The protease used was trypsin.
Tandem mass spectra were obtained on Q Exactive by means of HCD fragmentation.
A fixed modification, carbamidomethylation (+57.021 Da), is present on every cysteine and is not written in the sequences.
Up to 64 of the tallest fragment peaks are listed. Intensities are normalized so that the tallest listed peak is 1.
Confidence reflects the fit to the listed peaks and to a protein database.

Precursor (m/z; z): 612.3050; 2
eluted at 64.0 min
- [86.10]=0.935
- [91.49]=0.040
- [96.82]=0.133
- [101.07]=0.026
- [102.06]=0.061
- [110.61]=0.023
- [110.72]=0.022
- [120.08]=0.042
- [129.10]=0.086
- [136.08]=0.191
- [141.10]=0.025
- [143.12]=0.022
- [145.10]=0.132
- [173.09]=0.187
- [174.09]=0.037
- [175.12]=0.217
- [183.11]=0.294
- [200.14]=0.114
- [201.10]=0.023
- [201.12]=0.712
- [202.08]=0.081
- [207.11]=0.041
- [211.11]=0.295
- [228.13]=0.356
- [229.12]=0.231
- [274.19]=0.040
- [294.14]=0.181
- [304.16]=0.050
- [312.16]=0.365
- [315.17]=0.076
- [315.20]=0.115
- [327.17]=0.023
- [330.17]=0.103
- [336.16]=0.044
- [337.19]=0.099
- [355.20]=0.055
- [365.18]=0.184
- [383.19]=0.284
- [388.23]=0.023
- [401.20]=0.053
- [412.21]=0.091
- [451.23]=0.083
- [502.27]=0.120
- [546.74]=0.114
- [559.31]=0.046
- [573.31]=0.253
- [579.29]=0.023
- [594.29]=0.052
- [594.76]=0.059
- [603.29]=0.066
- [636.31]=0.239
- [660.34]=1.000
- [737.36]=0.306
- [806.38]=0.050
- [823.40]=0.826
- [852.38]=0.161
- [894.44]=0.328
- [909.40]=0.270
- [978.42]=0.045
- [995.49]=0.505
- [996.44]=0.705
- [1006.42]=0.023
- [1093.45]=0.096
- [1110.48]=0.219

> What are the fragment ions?
175.12	y1
274.19	y2
388.23	y3
502.27	y4
573.31	y5
660.34	y6
823.40	y7
412.21	y7²⁺
894.44	y8
995.49	y9
229.12	b2
330.17	b3
401.20	b4
806.38	y7-NH3
211.11	b2-H2O
312.16	b3-H2O
383.19	b4-H2O
102.06	a1
201.12	a2
145.10	TA-CO internal
173.09	TA internal
336.16	TAY internal
136.08	imm(Y)

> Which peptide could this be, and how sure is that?
1) EVTAYSANNVR (high, 99%)

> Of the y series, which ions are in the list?
y1, y2, y3, y4, y5, y6, y7, y8 and y9.